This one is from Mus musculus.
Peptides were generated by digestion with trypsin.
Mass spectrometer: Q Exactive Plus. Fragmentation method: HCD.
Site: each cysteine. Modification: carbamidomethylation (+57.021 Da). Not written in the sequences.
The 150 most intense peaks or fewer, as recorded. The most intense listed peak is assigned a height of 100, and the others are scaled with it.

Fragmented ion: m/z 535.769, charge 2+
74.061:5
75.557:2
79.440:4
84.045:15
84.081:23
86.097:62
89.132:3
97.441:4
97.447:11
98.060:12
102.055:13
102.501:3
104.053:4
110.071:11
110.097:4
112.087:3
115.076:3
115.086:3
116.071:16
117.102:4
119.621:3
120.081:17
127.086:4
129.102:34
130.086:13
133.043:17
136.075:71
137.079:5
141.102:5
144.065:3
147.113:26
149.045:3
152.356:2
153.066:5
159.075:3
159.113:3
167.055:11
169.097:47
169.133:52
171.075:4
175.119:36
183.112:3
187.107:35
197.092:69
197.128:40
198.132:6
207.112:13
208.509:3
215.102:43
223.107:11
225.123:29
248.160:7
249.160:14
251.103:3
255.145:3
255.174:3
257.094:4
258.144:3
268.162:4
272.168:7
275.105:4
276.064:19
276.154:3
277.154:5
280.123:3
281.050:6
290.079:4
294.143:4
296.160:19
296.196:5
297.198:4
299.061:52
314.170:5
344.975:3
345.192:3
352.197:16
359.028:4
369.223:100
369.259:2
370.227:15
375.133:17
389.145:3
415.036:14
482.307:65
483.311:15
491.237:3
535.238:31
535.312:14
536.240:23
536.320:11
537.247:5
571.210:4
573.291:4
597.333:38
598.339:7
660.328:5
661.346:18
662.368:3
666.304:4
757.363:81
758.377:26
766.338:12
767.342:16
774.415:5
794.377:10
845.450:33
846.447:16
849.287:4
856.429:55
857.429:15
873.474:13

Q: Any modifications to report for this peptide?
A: Yes. On the peptide: acetylation on the N-terminus.

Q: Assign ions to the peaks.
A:
| m/z | ion |
|---|---|
| 175.119 | y1 |
| 272.168 | y2 |
| 369.223 | y3 |
| 482.307 | y4 |
| 597.333 | y5 |
| 757.363 | y6 |
| 856.429 | y7 |
| 144.065 | b1 |
| 215.102 | b2 |
| 314.170 | b3 |
| 255.145 | y2-NH3 |
| 352.197 | y3-NH3 |
| 197.092 | b2-H2O |
| 296.160 | b3-H2O |
| 571.210 | b5-H2O |
| 116.071 | a1 |
| 187.107 | a2 |
| 276.064 | internal CD |
| 375.133 | internal VCD |
| 389.145 | internal CDI |
| 74.061 | Imm-T |
| 86.097 | Imm-L/I |
| 112.087 | Imm-R-NH3 |
| 133.043 | Imm-C(cam) |
| 370.227 | y3 iso1 |
| 483.311 | y4 iso1 |
| 598.339 | y5 iso1 |
| 857.429 | y7 iso1 |

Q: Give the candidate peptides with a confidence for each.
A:
1. [Acetyl]-TAVCDIPPR, 85%

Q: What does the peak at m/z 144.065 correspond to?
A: It is b1 at m/z 144.065: the first residue (T), charge 1+.